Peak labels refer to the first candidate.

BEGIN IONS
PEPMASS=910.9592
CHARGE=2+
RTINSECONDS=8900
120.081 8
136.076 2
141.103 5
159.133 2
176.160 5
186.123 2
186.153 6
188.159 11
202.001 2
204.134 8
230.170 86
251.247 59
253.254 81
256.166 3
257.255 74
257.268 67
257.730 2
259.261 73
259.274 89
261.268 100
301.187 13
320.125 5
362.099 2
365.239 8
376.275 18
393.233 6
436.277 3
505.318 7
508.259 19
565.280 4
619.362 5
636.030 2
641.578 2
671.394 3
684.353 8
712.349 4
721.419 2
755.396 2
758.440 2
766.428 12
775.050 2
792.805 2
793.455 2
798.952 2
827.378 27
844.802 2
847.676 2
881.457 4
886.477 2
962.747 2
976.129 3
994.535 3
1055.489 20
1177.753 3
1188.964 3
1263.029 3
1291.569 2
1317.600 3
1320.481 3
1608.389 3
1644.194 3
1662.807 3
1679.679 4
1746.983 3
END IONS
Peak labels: {"120.081": "F immonium", "136.076": "Y immonium", "230.170": "intact tag", "365.239": "a(1)", "376.275": "y(1)", "393.233": "b(1)", "505.318": "y(2)", "508.259": "b(2)", "565.280": "b(3)", "619.362": "y(3)", "684.353": "a(4)", "712.349": "b(4)", "766.428": "y(4)", "827.378": "b(5)", "881.457": "y(5)", "994.535": "y(6)", "1055.489": "b(7)"}
Hits: {"[TMT6plex]-YN[Deamidated]GFDLDFNEK[TMT6plex]": "99%"}
Modified residues: a TMT 6/10/11-plex tag on the N-terminus, deamidation on N2 and a TMT 6/10/11-plex tag on K11; Chemical formula: C78[13C]8H123N15[15N]2O26; Precursor error: +0.2 ppm; Matched intensity: 26%; Bonds covered: 10 of 10; From protein: Hemicentin (MGAL_10B047027, A0A8B6FU41); Protein positions: 2569-2579; Protein's organism: Mytilus galloprovincialis; Measured neutral mass: 1819.904 Da

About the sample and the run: Taxon: Mytilus galloprovincialis. Experimental condition: material: oocytes; multiplexed conditions: seawater control, DMSO 1.5 M, ethylene glycol 1.5 M, each cryoprotectant with flash freezing or monitored slow freezing; fraction: 3. The enzyme used for digestion was trypsin. MS instrument: LTQ Orbitrap Elite.